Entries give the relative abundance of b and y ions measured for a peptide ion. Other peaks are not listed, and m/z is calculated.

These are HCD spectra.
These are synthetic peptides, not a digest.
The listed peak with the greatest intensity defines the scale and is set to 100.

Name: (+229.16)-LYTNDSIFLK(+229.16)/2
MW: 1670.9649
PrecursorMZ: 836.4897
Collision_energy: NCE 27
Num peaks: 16
343.254 100 b1
376.276 95 y1
489.360 43 y2
506.318 54 b2
607.365 23 b3
636.428 61 y3
721.408 14 b4
749.512 14 y4
923.467 23 b6
951.571 14 y6
1036.551 30 b7
1065.614 18 y7
1166.662 31 y8
1183.620 26 b8
1296.704 24 b9
1329.725 43 y9

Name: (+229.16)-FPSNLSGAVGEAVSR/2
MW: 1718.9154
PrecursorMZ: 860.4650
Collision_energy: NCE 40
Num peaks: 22
175.119 50 y1
262.151 14 y2
361.219 7 y3
377.239 100 b1
432.257 51 y4
474.291 4 b2
561.323 11 b3
618.321 18 y6
675.366 37 b4
717.389 12 y7
788.426 18 y8
845.448 24 y9
875.482 7 b6
932.480 46 y10
1003.541 24 b8
1045.564 15 y11
1102.609 4 b9
1159.607 13 y12
1246.639 15 y13
1288.673 5 b11
1343.691 75 y14
1359.711 2 b12

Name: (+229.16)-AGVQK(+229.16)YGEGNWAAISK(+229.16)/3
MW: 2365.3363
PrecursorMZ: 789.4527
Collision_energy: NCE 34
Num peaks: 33
301.207 26 b1
358.229 14 b2
376.276 40 y1
457.297 20 b3
463.308 100 y2
471.810 30 b5++
553.342 23 b6++
576.392 50 y3
581.853 14 b7++
585.356 15 b4
646.374 52 b8++
647.429 74 y4
674.885 20 b9++
718.466 54 y5
731.906 84 b10++
824.946 46 b11++
860.465 49 b12++
891.501 7 y12++
895.983 46 b13++
904.545 15 y6
942.614 3 b5
952.525 14 b14++
955.530 8 y13++
996.041 5 b15++
1005.065 4 y14++
1018.588 4 y7
1033.575 13 y15++
1075.610 12 y8
1204.652 2 y9
1261.674 8 y10
1291.741 2 b8
1424.737 5 y11
1462.805 4 b10

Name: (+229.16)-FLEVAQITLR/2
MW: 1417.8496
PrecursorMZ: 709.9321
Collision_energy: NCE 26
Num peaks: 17
175.119 83 y1
288.203 7 y2
377.239 85 b1
389.251 12 y3
490.323 53 b2
502.335 8 y4
619.365 74 b3
630.393 17 y5
718.434 52 b4
789.471 28 b5
800.499 76 y7
917.529 56 b6
929.541 62 y8
1030.613 38 b7
1042.625 100 y9
1131.661 30 b8
1244.745 14 b9

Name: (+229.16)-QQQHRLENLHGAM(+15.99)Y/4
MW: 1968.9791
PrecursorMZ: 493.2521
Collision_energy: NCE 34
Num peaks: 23
182.081 17 y1
303.173 1 b5+++
329.117 2 y2
340.868 1 b6+++
358.229 5 b1
376.206 2 b4++
383.882 4 b7+++
421.897 10 b8+++
454.257 5 b5++
459.591 6 b9+++
486.287 4 b2
505.278 28 b10+++
510.799 2 b6++
524.285 100 b11+++
547.964 47 b12+++
575.320 10 b7++
596.976 18 b13+++
610.298 1 y10++
614.346 2 b3
632.341 44 b8++
688.883 48 b9++
757.413 4 b10++
821.442 1 b12++

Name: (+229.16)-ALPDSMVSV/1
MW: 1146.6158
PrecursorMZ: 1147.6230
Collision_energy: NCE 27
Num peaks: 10
301.207 24 b1
414.291 100 b2
511.344 2 b3
626.371 60 b4
713.403 17 b5
734.339 24 y7
844.444 43 b6
847.423 12 y8
943.512 60 b7
1030.544 21 b8

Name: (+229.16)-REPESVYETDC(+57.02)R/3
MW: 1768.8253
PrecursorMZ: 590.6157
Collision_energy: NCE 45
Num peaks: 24
175.119 21 y1
193.639 14 b1++
258.161 5 b2++
306.687 3 b3++
335.150 100 y2
371.208 16 b4++
386.271 7 b1
414.724 18 b5++
450.177 3 y3
464.258 9 b6++
515.314 4 b2
545.790 7 b7++
551.224 10 y4
610.311 5 b8++
680.267 10 y5
718.349 2 b10++
741.409 6 b4
828.441 8 b5
843.330 13 y6
927.510 5 b6
942.399 2 y7
1029.431 4 y8
1090.573 1 b7
1255.526 2 y10

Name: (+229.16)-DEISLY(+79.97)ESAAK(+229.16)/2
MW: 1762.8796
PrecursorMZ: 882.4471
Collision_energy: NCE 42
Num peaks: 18
345.197 67 b1
376.276 43 y1
447.313 29 y2
474.240 100 b2
518.350 14 y3
587.324 32 b3
605.382 21 y4
674.356 34 b4
734.425 9 y5
787.440 17 b5
977.454 4 y6
1030.470 6 b6
1090.538 2 y7
1159.512 4 b7
1177.570 4 y8
1246.544 1 b8
1290.654 2 y9
1317.581 1 b9